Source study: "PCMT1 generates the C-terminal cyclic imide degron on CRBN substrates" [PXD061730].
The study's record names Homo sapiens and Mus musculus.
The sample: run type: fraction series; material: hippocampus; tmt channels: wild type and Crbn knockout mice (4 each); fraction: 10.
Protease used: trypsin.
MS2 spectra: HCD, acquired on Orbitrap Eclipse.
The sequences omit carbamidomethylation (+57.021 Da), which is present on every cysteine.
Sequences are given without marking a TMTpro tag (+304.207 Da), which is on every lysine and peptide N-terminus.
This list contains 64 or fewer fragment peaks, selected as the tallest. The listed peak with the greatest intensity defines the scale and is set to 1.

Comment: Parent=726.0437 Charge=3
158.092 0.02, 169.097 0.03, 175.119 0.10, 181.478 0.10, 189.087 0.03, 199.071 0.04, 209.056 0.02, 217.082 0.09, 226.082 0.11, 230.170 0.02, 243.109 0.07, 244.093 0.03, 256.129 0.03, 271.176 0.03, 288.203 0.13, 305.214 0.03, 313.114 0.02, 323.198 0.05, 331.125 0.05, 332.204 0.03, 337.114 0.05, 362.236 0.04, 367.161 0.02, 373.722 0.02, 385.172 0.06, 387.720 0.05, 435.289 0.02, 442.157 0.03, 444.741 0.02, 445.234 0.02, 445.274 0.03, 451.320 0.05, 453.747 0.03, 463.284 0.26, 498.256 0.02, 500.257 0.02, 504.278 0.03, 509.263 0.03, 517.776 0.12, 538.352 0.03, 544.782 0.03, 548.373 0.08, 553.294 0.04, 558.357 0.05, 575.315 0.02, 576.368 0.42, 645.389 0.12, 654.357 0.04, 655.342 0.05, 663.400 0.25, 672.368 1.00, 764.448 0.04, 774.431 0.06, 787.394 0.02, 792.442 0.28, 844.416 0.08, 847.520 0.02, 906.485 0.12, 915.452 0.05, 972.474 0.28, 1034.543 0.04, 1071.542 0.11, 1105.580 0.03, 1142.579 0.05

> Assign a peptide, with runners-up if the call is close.
GTISENQAVGAGDPASELR - 99%

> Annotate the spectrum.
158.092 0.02 y1-NH3, 169.097 0.03 internal-PA, 175.119 0.10 y1, 181.478 0.10 ?, 189.087 0.03 internal-SE-CO, 199.071 0.04 internal-SE-H2O, 209.056 0.02 ?, 217.082 0.09 internal-SE, 226.082 0.11 internal-EN-H2O, 230.170 0.02 ?, 243.109 0.07 internal-NQ, 244.093 0.03 internal-EN, 256.129 0.03 internal-PAS, 271.176 0.03 y2-NH3, 288.203 0.13 y2, 305.214 0.03 whole tag, 313.114 0.02 internal-SEN-H2O, 323.198 0.05 ?, 331.125 0.05 internal-SEN, 332.204 0.03 ?, 337.114 0.05 ?, 362.236 0.04 b1, 367.161 0.02 ?, 373.722 0.02 ?, 385.172 0.06 internal-PASE, 387.720 0.05 ?, 435.289 0.02 a2, 442.157 0.03 ?, 444.741 0.02 ?, 445.234 0.02 ?, 445.274 0.03 b2-H2O, 451.320 0.05 ?, 453.747 0.03 ?, 463.284 0.26 b2, 498.256 0.02 internal-PASEL, 500.257 0.02 ?, 504.278 0.03 y4, 509.263 0.03 ?, 517.776 0.12 ?, 538.352 0.03 ?, 544.782 0.03 ?, 548.373 0.08 a3, 553.294 0.04 ?, 558.357 0.05 b3-H2O, 575.315 0.02 y5, 576.368 0.42 b3, 645.389 0.12 b4-H2O, 654.357 0.04 y6-H2O, 655.342 0.05 y6-NH3, 663.400 0.25 b4, 672.368 1.00 y6, 764.448 0.04 a5, 774.431 0.06 b5-H2O, 787.394 0.02 y7, 792.442 0.28 b5, 844.416 0.08 y8, 847.520 0.02 ?, 906.485 0.12 b6, 915.452 0.05 y9, 972.474 0.28 y10, 1034.543 0.04 b7, 1071.542 0.11 y11, 1105.580 0.03 b8, 1142.579 0.05 y12